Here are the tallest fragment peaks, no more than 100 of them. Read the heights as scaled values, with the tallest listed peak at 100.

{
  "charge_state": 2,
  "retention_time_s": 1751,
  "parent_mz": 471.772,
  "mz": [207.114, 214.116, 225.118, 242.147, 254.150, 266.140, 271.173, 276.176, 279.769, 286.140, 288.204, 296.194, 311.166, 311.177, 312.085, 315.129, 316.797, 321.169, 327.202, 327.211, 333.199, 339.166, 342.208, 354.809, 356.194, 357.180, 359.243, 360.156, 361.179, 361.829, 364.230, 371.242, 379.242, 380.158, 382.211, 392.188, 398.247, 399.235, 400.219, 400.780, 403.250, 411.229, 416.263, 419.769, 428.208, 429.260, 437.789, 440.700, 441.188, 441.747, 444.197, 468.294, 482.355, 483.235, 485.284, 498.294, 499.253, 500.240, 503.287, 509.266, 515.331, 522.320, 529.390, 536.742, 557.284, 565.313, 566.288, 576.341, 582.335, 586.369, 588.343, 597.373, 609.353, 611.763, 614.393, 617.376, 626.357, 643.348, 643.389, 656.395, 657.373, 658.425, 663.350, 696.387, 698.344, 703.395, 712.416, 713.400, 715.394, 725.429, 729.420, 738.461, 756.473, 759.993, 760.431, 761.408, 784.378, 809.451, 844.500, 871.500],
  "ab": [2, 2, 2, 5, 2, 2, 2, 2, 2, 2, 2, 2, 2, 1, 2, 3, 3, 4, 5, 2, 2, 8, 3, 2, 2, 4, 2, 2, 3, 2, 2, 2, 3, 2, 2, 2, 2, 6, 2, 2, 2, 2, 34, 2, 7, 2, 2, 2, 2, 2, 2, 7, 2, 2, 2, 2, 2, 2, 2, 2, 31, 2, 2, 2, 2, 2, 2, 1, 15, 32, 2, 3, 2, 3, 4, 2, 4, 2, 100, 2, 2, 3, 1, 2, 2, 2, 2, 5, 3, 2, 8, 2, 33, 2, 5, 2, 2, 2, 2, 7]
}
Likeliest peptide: ADLGAVGALR
Match confidence: confident, 99%
Modified residues: none | Molecular formula: C40H71N13O13 | Intensity explained: 59% | Backbone bonds with an ion: 8 of 9 | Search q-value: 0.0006 | Protein match: Dehydrogenase with MaoC-like domain/dehydrogenase with MaoC-like domain (CCNA_03771, A0A0H3CE00) | Protein positions: 298-307 | Measured neutral mass: 941.529 Da
Marked peaks:
643.389  y7
416.263  y4
756.473  y8
586.369  y6
515.331  y5
339.166  b4-H2O
428.208  b5
871.500  y9
399.235  y4-NH3
626.357  y7-NH3
357.180  b4
509.266  b6-H2O
288.204  y2
359.243  y3
286.140  internal DLG
271.173  y2-NH3
400.219  a5
566.288  b7-H2O

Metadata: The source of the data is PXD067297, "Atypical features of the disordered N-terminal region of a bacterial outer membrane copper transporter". Derived from Caulobacter vibrioides NA1000. Sample details: strain: NA1000; medium: PYE. Digestion: trypsin. The peptides were measured on timsTOF Pro.